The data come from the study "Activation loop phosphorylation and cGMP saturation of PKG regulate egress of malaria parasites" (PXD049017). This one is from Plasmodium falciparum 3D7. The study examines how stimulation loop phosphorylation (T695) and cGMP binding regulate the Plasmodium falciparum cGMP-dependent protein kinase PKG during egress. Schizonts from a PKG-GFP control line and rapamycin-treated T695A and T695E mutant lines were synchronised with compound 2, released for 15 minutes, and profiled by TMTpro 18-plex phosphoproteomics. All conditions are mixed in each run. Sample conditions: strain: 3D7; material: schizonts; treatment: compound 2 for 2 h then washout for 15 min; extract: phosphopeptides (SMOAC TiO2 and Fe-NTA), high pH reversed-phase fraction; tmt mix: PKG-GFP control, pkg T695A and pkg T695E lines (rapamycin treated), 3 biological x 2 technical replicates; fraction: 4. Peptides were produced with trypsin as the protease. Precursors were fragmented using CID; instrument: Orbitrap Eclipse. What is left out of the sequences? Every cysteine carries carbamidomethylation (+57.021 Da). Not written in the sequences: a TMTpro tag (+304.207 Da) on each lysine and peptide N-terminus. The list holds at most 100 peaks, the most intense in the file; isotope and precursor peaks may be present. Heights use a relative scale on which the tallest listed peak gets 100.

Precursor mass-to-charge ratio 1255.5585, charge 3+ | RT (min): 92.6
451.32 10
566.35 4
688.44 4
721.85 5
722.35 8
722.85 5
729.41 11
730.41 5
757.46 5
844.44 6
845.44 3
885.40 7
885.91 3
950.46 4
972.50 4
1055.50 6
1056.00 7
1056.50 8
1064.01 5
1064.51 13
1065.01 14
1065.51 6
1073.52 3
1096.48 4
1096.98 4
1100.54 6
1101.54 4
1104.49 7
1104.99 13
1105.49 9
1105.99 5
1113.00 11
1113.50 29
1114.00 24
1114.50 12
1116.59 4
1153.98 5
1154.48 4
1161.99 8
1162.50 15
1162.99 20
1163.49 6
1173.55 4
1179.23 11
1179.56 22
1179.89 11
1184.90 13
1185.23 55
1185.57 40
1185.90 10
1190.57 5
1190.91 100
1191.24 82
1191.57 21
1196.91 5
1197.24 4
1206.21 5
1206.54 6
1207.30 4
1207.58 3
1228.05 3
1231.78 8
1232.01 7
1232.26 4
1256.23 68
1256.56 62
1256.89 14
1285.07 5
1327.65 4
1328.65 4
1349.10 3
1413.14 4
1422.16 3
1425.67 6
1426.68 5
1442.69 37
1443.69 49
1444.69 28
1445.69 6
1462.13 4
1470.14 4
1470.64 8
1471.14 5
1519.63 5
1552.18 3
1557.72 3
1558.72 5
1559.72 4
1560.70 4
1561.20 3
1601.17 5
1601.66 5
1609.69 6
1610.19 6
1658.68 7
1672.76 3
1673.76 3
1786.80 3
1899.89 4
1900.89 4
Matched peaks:
451.32  y1 +K
566.35  y2 +D
729.41  y3 +Y
844.44  y4 +D
972.50  y5 +Q
1442.69  y9
721.85  y9(2+)
1557.72  y10 +D
688.44  b3 +RIN
1327.65  b8
1104.49  b15(2+)
1161.99  b16(2+) +D
1425.67  y9-NH3
757.46  b4-H3PO4
1116.59  b7-H3PO4
1055.50  b15-H3PO4(2+)
1113.00  b16-H3PO4(2+)
722.35  y9(2+) M+1
722.85  y9(2+) M+2
730.41  y3 M+1
845.44  y4 M+1
1056.00  b15-H3PO4(2+) M+1
1056.50  b15-H3PO4(2+) M+2
1104.99  b15(2+) M+1
1105.49  b15(2+) M+2
1105.99  b15(2+) M+3
1162.50  b16(2+) M+1
1162.99  b16(2+) M+2
1163.49  b16(2+) M+3
1328.65  b8 M+1
1426.68  y9-NH3 M+1
1443.69  y9 M+1
1444.69  y9 M+2
1445.69  y9 M+3
1558.72  y10 M+1
1559.72  y10 M+2
Proposed peptide: RINS(ph)MNNLQS(ph)EDLNNDPMNQQDYDK, 99%
Theoretical neutral mass: 3763.6506 Da
Precursor mass error: +0.8 ppm
Share of listed intensity explained: 29%
Backbone bonds with an ion: 9 of 24
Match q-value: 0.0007
Protein's organism: Plasmodium falciparum
Neutral mass: 3763.654 Da
Residues the ladder does not order: R1-N3, S4-L8, Q9-N15, P17-Q20